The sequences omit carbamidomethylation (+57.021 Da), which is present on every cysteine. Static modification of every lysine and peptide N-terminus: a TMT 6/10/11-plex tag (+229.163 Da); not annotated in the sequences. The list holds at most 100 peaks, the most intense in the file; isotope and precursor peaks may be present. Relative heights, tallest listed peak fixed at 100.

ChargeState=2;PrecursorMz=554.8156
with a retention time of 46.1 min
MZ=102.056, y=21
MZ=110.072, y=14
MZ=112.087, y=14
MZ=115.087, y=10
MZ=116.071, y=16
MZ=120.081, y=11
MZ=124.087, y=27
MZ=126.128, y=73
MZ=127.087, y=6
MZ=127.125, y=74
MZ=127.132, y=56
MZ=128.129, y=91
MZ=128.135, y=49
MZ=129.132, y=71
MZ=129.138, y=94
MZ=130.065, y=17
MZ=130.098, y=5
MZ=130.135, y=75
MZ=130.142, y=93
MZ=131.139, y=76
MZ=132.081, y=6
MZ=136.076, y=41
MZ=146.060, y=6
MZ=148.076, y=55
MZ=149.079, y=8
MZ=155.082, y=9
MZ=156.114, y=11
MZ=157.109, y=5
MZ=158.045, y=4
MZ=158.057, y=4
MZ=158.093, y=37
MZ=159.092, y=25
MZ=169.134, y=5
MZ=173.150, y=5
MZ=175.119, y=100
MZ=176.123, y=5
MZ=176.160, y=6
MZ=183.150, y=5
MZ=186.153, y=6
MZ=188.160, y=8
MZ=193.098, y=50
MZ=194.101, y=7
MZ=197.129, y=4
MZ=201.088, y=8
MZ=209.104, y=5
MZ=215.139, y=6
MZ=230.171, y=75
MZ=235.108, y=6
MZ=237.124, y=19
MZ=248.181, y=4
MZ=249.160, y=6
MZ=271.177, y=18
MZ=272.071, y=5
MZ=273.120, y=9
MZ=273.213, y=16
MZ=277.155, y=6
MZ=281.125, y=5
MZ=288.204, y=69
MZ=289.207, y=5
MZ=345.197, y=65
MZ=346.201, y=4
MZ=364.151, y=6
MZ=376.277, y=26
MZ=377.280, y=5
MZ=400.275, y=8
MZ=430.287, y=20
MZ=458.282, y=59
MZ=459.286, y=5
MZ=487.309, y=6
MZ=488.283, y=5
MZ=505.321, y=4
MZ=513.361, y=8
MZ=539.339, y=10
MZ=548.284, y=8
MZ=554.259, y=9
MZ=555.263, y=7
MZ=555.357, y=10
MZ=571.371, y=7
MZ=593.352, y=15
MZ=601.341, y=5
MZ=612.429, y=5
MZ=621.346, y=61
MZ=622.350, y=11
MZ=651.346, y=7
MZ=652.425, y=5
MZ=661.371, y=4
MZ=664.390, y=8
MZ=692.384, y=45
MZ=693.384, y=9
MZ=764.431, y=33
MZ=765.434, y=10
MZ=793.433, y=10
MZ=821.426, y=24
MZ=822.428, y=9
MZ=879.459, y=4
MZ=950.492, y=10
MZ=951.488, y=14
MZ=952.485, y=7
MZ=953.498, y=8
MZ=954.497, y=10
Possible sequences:
1. DLYAELR 99%
Mods: only the fixed ones
Molecular formula: C47[13C]4H82N11[15N]O15
Explained intensity: 73%
Cleavages seen: 6 of 6
Protein: Glypican-1 (Gpc1, Q9QZF2)
Residues: 143-149
Peak labels: 102.056 -> immonium E, 112.087 -> immonium R-NH3, 126.128 -> reporter ion, 127.125 -> reporter ion, 127.132 -> reporter ion, 128.129 -> reporter ion, 128.135 -> reporter ion, 129.132 -> reporter ion, 129.138 -> reporter ion, 130.135 -> reporter ion, 130.142 -> reporter ion, 131.139 -> reporter ion, 136.076 -> immonium Y, 157.109 -> y(1)-H2O+, 158.093 -> y(1)-NH3+, 175.119 -> y(1)+, 176.123 -> y(1)+ M+1, 201.088 -> int. AE, 230.171 -> intact tag, 235.108 -> int. YA, 249.160 -> int. LY-CO, 271.177 -> y(2)-NH3+, 277.155 -> int. LY, 288.204 -> y(2)+, 289.207 -> y(2)+ M+1, 345.197 -> b(1)+, 346.201 -> b(1)+ M+1, 364.151 -> int. YAE, 430.287 -> a(2)+, 458.282 -> b(2)+, 459.286 -> b(2)+ M+1, 488.283 -> y(4)+, 593.352 -> a(3)+, 621.346 -> b(3)+, 622.350 -> b(3)+ M+1, 651.346 -> y(5)+, 664.390 -> a(4)+, 692.384 -> b(4)+, 693.384 -> b(4)+ M+1, 764.431 -> y(6)+, 765.434 -> y(6)+ M+1, 793.433 -> a(5)+, 821.426 -> b(5)+, 822.428 -> b(5)+ M+1

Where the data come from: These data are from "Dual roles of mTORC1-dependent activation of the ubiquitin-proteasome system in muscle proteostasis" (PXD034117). Derived from Mus musculus. The sample: material: skeletal muscle. Digested with trypsin. Measured on Q Exactive HF.